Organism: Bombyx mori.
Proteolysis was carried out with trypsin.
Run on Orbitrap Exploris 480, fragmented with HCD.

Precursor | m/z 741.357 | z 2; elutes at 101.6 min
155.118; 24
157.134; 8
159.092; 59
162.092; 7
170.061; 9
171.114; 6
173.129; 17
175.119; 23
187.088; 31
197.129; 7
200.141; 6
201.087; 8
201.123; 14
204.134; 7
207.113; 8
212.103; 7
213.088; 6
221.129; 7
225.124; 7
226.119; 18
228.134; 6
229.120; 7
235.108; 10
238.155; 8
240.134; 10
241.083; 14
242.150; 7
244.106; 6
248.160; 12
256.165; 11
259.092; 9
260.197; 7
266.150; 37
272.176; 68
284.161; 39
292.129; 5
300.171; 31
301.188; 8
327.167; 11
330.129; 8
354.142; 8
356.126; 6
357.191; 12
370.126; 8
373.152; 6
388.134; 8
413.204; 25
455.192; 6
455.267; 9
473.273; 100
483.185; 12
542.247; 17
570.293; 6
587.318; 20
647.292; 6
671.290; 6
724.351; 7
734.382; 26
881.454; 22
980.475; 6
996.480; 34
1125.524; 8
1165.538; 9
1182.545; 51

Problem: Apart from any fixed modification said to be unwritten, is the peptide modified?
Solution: Yes - deamidation on N5.

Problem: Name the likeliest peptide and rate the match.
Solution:
1. LWGEN[Deamidated]FFNPQTK | 99%

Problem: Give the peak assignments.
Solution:
  159.092 Imm-W
  212.103 internal NP
  226.119 internal PQ
  244.106 internal WG
  248.160 y2
  272.176 a2
  300.171 b2
  327.167 internal PQT
  357.191 b3
  373.152 internal WGE
  455.267 y4-H2O
  473.273 y4
  570.293 y5-NH3
  587.318 y5
  734.382 y6
  881.454 y7
  996.480 y8
  1125.524 y9
  1182.545 y10